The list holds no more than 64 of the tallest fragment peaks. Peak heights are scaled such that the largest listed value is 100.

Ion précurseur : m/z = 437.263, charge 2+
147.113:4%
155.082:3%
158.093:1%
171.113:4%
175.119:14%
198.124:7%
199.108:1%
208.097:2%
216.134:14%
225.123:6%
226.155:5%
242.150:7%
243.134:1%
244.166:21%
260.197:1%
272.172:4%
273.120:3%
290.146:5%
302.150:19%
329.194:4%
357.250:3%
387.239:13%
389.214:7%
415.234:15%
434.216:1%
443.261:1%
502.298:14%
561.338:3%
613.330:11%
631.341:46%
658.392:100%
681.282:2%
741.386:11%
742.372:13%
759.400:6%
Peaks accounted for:
147.11 y1
244.17 y2
357.25 y3
561.34 y5
658.39 y6
216.13 b2
226.16 y2-H2O
198.12 b2-H2O
199.11 b2-NH3
613.33 b6-NH3
155.08 PG internal
302.15 PGF internal
415.23 PGFL internal
Likeliest peptide: SKPGFLPK, confident
Mods: none; Molecular formula: C42H68N10O10; Monoisotopic mass: 872.5120 Da; Bond coverage: 5 of 7; Precursor neutral mass: 872.511 Da; Order taken from the database: S1-K2, G4-F5

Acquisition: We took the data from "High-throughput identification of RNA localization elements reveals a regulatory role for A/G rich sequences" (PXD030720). Taxon: Mus musculus. Proteins were proteolysed with trypsin. Note that the instrument was Q Exactive HF. Note that fragments of known charge are reported as if singly charged.